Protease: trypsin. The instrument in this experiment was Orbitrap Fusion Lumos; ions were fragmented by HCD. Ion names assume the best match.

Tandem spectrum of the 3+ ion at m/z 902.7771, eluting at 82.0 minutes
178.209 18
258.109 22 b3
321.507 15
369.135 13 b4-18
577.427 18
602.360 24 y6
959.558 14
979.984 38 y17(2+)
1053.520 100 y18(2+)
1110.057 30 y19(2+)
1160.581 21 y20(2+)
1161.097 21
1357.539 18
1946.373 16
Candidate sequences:
#1 DAAETLFNNLFFSAERYDLSAVGR	high, 90%
PTMs: none | Formula: C121H180N32O39 | Calculated mass: 2705.3085 Da | Neutral mass: 2705.309 Da | Order not fixed by the main ion series: D1-A3, N8-D18, L19-R24